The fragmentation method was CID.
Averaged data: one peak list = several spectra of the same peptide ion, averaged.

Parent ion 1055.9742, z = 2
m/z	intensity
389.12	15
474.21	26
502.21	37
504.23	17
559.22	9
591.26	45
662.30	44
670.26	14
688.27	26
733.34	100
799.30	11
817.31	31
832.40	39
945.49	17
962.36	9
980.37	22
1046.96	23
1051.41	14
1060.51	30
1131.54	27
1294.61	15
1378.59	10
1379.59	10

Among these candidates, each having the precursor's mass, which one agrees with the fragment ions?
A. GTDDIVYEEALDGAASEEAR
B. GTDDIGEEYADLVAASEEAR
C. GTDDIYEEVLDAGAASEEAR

Choose B, GTDDIGEEYADLVAASEEAR. Matches (b and y ions) = 7 for A, 17 for B and 7 for C.

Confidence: high, 99%
Ion assignments:
389.12  b4+
474.21  a5+
502.21  b5+
504.23  y4+
559.22  b6+
591.26  y5+
662.30  y6+
670.26  b7-H2O+
688.27  b7+
733.34  y7+
799.30  b8-H2O+
817.31  b8+
832.40  y8+
945.49  y9+
962.36  b9-H2O+
980.37  b9+
1046.96  parent-H2O++
1051.41  b10+
1060.51  y10+
1131.54  y11+
1294.61  y12+
1378.59  b13+
1379.59  b13+ isotope